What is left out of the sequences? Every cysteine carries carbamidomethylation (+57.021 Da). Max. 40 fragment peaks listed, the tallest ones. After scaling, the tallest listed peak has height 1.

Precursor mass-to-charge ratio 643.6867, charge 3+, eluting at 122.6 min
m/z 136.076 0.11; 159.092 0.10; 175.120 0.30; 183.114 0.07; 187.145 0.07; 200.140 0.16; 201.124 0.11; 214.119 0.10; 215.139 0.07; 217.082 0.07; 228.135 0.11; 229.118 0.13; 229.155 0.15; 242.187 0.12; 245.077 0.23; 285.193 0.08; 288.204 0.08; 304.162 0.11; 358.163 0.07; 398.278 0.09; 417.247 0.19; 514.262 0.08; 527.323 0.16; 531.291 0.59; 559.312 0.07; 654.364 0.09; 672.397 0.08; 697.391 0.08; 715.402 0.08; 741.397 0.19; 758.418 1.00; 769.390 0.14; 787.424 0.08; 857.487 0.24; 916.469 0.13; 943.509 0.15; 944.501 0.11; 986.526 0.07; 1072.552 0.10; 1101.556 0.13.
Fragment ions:
| m/z | ion |
|---|---|
| 175.120 | y1 |
| 187.145 | internal TL-CO |
| 200.140 | internal NL-CO |
| 201.124 | internal LD-CO |
| 214.119 | internal VN |
| 215.139 | internal TL |
| 217.082 | internal ES |
| 228.135 | internal NL |
| 229.118 | internal LD |
| 242.187 | internal KL |
| 245.077 | internal DE |
| 285.193 | b2 |
| 304.162 | y2 |
| 358.163 | internal LDE |
| 398.278 | b3 |
| 417.247 | y3 |
| 514.262 | y4-NH3 |
| 527.323 | b4 |
| 531.291 | y4 |
| 697.391 | b6-H2O |
| 715.402 | b6 |
| 741.397 | y6-NH3 |
| 758.418 | y6 |
| 857.487 | y7 |
| 943.509 | b8 |
| 986.526 | y8 |
| 1072.552 | b9 |
| 1101.556 | y9 |
Peptide: (+43.01)-LKLESTLDEVNLNLER
Estimated confidence: good, 85%
Also possible: nothing close
Modified residues: carbamylation on the N-terminus; Calculated monoisotopic mass: 1928.0215 Da; Intensity explained: 80%; Protein match: Myosin motor domain-containing protein (NEMVEDRAFT_v1g60683, A7RUF8); Residues: 307-322; Organism: Nematostella vectensis; Observed mass: 1928.038 Da

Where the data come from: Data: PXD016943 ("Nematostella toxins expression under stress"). Source species: Nematostella vectensis. Recorded for this sample: material: whole polyps (3 females pooled); strain: North Carolina population; treatment: control (20 °C, normal conditions). The digest was prepared with trypsin. Recorded with HCD fragmentation (instrument: Q Exactive).